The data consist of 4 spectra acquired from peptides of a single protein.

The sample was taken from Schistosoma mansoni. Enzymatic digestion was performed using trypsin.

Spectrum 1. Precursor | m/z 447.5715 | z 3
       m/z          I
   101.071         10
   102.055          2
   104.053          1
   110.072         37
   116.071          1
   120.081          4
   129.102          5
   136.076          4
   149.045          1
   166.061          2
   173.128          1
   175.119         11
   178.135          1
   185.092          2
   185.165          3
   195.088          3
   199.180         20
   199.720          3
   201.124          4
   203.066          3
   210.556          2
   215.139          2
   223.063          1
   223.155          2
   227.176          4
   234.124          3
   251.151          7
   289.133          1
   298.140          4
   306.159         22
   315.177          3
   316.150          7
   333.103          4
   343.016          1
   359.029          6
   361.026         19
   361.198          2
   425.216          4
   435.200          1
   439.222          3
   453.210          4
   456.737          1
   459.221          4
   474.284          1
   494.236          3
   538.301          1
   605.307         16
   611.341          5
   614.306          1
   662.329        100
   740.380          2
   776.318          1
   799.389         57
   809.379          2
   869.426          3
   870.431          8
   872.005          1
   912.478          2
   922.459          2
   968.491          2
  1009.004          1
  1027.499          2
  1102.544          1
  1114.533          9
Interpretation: ILSDLHGGLEMR
ID confidence: 0.99
Not ruled out: n/a
Assigned peaks:
102.06 → imm(E)
104.05 → imm(M)
110.07 → imm(H)
173.13 → int. LS-CO
175.12 → y1
195.09 → int. HG
199.18 → a2
201.12 → int. LS
203.07 → int. SD
223.16 → int. LH-CO
227.18 → b2
251.15 → int. LH
289.13 → y2-NH3
298.14 → int. LSD-H2O
306.16 → y2
316.15 → int. LSD
435.20 → y3
453.21 → int. SDLH
456.74 → y8 2+
605.31 → y5
614.31 → y11 2+
662.33 → y6
799.39 → y7
912.48 → y8
1027.50 → y9
1114.53 → y10

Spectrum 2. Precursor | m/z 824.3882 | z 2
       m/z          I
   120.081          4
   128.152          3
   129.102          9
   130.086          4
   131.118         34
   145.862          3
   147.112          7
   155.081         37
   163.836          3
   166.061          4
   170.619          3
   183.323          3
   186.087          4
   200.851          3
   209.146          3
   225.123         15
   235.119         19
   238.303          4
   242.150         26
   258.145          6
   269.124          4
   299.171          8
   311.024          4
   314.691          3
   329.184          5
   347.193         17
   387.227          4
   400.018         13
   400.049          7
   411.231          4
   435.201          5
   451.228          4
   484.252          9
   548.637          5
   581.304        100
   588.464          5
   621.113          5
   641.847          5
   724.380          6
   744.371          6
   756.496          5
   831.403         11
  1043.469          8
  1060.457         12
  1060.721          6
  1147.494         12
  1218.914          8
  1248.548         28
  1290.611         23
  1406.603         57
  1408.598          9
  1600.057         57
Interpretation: IQGTTSNDSYPHAEK
ID confidence: 0.99
Not ruled out: n/a
Assigned peaks:
129.10 → y1-H2O
130.09 → y1-NH3
147.11 → y1
186.09 → int. QG
225.12 → b2-NH3
235.12 → int. PH
242.15 → b2
258.15 → y2-H2O
299.17 → b3
329.18 → y3-H2O
347.19 → y3
435.20 → int. PHAE
484.25 → y4
581.30 → y5
744.37 → y6
831.40 → y7
1060.46 → y9
1147.49 → y10
1248.55 → y11
1406.60 → y13

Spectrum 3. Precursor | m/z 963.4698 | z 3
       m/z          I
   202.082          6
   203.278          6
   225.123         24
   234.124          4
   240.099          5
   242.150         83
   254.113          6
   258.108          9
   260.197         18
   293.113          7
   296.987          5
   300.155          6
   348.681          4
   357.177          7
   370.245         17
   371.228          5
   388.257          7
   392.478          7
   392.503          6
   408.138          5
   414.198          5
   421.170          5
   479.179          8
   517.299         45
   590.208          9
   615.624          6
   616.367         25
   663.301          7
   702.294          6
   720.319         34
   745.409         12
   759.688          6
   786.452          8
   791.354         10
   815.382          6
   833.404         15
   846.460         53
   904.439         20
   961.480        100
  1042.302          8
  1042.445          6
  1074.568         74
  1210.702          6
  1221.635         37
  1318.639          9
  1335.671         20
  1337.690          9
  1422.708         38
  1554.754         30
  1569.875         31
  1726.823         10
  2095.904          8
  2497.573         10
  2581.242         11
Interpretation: IQYEDALAASTTAMSNFLDTEVEQIK
ID confidence: 0.99
Not ruled out: n/a
Assigned peaks:
202.08 → int. SN
225.12 → b2-NH3
240.10 → int. EQ-H2O
242.15 → b2
258.11 → int. EQ
260.20 → y2
293.11 → int. YE
300.16 → int. DAL
357.18 → int. VEQ
370.25 → y3-H2O
371.23 → y3-NH3
388.26 → y3
408.14 → int. YED
421.17 → int. QYE
479.18 → int. YEDA
517.30 → y4
616.37 → y5
720.32 → b6
745.41 → y6
833.40 → b7
846.46 → y7
904.44 → b8
961.48 → y8
1074.57 → y9
1221.64 → y10
1335.67 → y11
1422.71 → y12

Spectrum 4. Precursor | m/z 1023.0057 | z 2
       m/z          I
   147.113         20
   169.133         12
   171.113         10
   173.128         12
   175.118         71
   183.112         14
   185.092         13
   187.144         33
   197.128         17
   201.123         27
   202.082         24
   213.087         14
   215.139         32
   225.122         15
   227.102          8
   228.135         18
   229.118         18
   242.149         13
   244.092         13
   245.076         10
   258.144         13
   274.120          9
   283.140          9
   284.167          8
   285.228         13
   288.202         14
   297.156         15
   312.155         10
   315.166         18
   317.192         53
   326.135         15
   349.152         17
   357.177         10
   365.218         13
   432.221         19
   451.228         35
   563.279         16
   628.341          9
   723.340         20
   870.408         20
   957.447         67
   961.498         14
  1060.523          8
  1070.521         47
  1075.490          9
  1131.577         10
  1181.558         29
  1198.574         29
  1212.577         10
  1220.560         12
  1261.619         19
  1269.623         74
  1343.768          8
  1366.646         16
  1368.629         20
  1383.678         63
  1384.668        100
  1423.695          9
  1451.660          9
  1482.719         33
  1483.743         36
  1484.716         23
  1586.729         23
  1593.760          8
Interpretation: TLSNFVNAQLSFYQDAAR
ID confidence: 0.99
Not ruled out: n/a
Assigned peaks:
173.13 → int. LS-CO
175.12 → y1
183.11 → int. LS-H2O
187.14 → a2
197.13 → b2-H2O
201.12 → int. LS
202.08 → int. SN
215.14 → b2
242.15 → int. QL
244.09 → int. QD
297.16 → int. LSN-H2O
315.17 → int. LSN
317.19 → y3
349.15 → int. SNF
432.22 → y4
563.28 → b5
723.34 → y6
870.41 → y7
957.45 → y8
1070.52 → y9
1181.56 → y10-NH3
1198.57 → y10
1269.62 → y11
1366.65 → y12-NH3
1383.68 → y12
1482.72 → y13

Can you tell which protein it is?
Sh3-containing grb2-like protein 1 (Endophilin II) (A0A3Q0KKB5).

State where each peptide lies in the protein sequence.
IQGTTSNDSYPHAEK (77-91), IQYEDALAASTTAMSNFLDTEVEQIK (191-216), TLSNFVNAQLSFYQDAAR (217-234), ILSDLHGGLEMR (235-246).

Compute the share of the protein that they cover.
In residues: 71 of 353, or 20%.